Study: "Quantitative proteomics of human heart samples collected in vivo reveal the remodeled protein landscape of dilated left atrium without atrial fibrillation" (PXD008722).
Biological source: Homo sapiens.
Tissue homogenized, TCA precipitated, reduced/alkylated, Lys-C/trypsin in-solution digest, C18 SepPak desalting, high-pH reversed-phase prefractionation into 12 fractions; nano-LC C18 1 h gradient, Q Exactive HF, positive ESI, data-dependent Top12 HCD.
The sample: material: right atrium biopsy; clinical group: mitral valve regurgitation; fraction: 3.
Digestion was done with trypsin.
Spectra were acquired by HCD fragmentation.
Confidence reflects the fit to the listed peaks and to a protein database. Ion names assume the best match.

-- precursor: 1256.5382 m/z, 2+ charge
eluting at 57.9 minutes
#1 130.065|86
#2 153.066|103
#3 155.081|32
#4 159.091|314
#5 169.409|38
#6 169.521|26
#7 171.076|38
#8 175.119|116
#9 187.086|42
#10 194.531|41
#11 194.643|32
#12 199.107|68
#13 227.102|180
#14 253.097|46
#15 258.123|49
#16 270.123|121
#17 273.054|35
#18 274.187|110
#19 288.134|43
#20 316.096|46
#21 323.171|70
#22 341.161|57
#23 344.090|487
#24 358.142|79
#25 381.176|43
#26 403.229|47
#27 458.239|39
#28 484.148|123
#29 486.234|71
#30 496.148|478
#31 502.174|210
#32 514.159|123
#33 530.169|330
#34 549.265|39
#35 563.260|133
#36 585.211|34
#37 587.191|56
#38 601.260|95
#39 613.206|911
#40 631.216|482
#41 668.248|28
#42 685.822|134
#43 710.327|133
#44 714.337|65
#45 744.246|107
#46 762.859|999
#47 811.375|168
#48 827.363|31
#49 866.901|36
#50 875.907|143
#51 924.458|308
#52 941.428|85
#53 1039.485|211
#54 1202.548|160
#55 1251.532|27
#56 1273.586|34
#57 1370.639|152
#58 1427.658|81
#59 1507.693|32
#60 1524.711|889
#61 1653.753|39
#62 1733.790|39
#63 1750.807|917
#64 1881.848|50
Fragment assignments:
175.119: y1 +R
274.187: y2 +V
403.229: y3 +E
563.260: y4 +C(+57.02)
710.327: y5 +F
811.375: y6 +T
924.458: y7 +L
1039.485: y8 +D
1202.548: y9 +Y
1273.586: y10 +A
1370.639: y11 +P
685.822: y11^2
1427.658: y12 +G
714.337: y12^2
1524.711: y13 +P
762.859: y13^2
1653.753: y14 +E
1750.807: y15 +P
875.907: y15^2
1881.848: y16 +M
941.428: y16^2
273.054: b2 +C(+39.99)E
344.090: b3 +A
530.169: b4 +W
631.216: b5 +T
1507.693: y13-17
1733.790: y15-17
866.901: y15-18^2
613.206: b5-18
744.246: b6-18
316.096: a3
502.174: a4
155.081: internal-PG
199.107: internal-PE-28
227.102: internal-PE
258.123: internal-AW
270.123: internal-WT-18
288.134: internal-WT
323.171: internal-PGPA
358.142: internal-MPE
381.176: internal-PEPG
486.234: internal-PGPAY
549.265: internal-PEPGPA
601.260: internal-PGPAYD
159.091: immonium W
Peptide candidates:
  C(+39.99)EAWTMPEPGPAYDLTFC(+57.02)EVR (75%)
  something unlisted (25%)